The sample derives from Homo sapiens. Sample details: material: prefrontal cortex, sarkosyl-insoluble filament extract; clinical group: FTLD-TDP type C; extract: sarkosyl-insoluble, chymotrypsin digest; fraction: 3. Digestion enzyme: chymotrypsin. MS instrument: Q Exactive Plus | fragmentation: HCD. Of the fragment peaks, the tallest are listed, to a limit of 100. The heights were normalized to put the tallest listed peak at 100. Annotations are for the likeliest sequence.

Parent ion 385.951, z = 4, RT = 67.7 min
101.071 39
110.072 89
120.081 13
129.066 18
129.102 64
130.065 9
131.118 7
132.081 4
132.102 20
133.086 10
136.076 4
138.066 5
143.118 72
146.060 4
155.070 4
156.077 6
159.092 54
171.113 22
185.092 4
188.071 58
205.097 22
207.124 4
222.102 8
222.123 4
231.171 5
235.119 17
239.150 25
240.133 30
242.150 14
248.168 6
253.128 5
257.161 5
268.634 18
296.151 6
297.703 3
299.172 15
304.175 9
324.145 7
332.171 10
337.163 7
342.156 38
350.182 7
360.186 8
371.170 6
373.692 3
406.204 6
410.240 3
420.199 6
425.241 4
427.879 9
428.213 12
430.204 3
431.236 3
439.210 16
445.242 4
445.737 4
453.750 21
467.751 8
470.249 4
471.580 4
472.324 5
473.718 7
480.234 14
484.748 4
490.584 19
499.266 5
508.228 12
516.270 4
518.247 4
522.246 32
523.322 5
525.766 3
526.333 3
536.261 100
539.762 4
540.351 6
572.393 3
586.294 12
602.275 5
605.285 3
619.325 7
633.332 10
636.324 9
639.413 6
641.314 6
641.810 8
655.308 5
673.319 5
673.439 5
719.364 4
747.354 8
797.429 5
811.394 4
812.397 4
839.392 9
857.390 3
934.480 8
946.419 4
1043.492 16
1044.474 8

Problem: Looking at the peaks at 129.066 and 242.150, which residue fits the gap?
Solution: The gap equals 113.084 and corresponds to leucine or isoleucine (L/I), which has a residue mass of 113.084.

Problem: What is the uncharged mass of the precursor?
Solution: 1539.775 Da, which is the difference m/z − 1.00728 multiplied by 4.

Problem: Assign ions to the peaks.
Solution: y1 +W = 205.10 | y2 +H = 342.16 | y3 +P = 439.21 | y4 +P = 536.26 | y4(2+) = 268.63 | y5 +H = 673.32 | y5(2+) = 337.16 | y6(2+) +W = 430.20 | y7(2+) +S = 473.72 | y8 +P = 1043.49 | y8(2+) = 522.25 | y9(2+) +K = 586.29 | y11(3+) +LQ = 471.58 | y12(3+) +G = 490.58 | b2 +AG = 129.07 | b3 +L = 242.15 | y2-H2O = 324.15 | y4-H2O = 518.25 | y10-H2O(2+) = 641.31 | y10-NH3(2+) = 641.81 | a2 = 101.07 | int. GL-CO = 143.12 | int. GL = 171.11 | int. PS = 185.09 | int. HP-CO = 207.12 | int. HP = 235.12 | int. QK = 257.16 | int. GLQ = 299.17 | int. HPP = 332.17 | int. PSW = 371.17 | int. KPSW = 499.27 | int. PSWH = 508.23 | int. PSWHP = 605.29 | imm. H = 110.07 | imm. W = 159.09

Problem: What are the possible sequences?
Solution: AGLQKPSWHPPHW
Probability correct: 0.99

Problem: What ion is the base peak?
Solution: At m/z 536.261: y4, corresponding to the last 4 residues (PPHW), charge 1+.

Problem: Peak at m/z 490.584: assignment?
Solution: The ion y12(3+) gives the peak at m/z 490.584; it corresponds to the last 12 residues (GLQKPSWHPPHW), charge 3+.

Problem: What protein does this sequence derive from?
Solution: Translocator protein (TSPO, P30536), residues 35 to 47.